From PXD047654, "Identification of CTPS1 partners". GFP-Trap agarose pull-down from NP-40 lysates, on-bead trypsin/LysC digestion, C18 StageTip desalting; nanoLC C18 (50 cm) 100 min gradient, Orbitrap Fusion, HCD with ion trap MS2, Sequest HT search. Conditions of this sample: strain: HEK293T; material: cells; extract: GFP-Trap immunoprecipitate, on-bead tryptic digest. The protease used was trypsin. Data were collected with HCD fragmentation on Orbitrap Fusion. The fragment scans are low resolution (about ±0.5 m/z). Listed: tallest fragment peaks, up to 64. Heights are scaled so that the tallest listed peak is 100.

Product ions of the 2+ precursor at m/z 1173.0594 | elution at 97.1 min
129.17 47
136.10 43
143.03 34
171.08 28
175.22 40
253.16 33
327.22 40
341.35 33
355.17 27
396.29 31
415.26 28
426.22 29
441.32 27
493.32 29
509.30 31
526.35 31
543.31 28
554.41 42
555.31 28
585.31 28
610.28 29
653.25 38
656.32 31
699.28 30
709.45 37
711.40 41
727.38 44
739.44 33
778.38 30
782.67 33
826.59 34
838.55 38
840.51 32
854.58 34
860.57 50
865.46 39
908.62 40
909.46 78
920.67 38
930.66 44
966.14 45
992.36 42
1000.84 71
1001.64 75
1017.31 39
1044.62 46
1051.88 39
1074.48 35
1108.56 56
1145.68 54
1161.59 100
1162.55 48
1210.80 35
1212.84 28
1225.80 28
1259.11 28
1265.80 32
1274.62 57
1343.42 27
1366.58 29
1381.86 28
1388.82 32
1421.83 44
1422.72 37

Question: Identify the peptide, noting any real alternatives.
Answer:
* GISSPSPINAFLSVDHLGGGGESM[Oxidation], almost certain

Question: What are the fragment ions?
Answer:
253.16 → y(2)+
610.28 → y(7)+
860.57 → y(9)+
1074.48 → y(11)+
1161.59 → y(12)+
1274.62 → y(13)+
1421.83 → y(14)+
1044.62 → y(21)++
171.08 → b(2)+
739.44 → b(8)+
327.22 → b(4)-H2O+
1162.55 → y(12)+ iso1
1422.72 → y(14)+ iso1

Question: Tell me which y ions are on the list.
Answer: y2, y7, y9, y11, y12, y13, y14 and y21.

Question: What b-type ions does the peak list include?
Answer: b2 and b8.

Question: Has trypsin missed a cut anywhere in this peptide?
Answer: None present.

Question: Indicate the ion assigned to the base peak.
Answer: m/z 1161.59 = y(12)+; the last 12 residues (SVDHLGGGGESM), charge 1+.